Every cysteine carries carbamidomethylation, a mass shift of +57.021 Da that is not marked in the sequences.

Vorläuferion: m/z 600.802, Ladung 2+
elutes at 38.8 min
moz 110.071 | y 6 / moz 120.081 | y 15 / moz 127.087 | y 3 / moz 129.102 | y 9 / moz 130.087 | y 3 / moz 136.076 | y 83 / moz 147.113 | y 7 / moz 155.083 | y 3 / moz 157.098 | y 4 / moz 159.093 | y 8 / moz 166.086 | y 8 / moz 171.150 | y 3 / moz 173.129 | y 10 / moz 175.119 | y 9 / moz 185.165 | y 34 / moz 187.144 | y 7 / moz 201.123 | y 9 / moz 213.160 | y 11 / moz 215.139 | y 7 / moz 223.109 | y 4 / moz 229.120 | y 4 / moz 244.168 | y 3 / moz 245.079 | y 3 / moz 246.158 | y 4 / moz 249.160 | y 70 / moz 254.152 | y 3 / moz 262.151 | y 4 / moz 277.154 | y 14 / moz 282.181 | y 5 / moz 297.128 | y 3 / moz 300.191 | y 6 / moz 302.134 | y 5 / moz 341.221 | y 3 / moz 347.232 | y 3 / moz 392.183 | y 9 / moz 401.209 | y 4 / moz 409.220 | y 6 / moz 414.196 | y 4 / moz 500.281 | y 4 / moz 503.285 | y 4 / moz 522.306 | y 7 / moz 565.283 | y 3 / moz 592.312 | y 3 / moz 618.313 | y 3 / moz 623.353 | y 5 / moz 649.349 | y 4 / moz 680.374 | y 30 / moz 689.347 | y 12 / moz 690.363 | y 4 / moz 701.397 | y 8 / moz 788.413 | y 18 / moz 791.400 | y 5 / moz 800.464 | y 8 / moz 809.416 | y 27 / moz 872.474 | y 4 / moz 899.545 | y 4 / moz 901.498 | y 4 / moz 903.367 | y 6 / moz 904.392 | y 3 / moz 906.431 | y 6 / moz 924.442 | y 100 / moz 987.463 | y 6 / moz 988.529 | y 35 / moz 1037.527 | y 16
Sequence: YLDEGTLFSR
Match probability: 99%
Alternative assignments: none found
Modified residues: none; Molecular formula: C54H81N13O18; Calculated mass: 1199.5823 Da; Cleavages seen: 9 of 9; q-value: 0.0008; Protein match: Uridylate-specific endoribonuclease (endou, A0A2U9BGM7); Taxon: Scophthalmus maximus; Measured neutral mass: 1199.589 Da
Matched peaks: 175.119 = y1; 262.151 = y2; 409.220 = y3; 522.306 = y4; 623.353 = y5; 680.374 = y6; 809.416 = y7; 924.442 = y8; 1037.527 = y9; 277.154 = b2; 392.183 = b3; 791.400 = y7-H2O; 906.431 = y8-H2O; 249.160 = a2; 187.144 = TL-CO internal; 201.123 = LD-CO internal; 215.139 = TL internal; 229.120 = LD internal; 245.079 = DE internal; 120.081 = imm(F); 136.076 = imm(Y)

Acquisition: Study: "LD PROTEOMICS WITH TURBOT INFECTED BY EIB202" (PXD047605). The sample was obtained from Scophthalmus maximus. Sample conditions: material: liver lipid droplets; time: 48 hours post-injection; treatment: PBS injection (control). The digestion used trypsin. Instrument and fragmentation method: Q Exactive HF, HCD.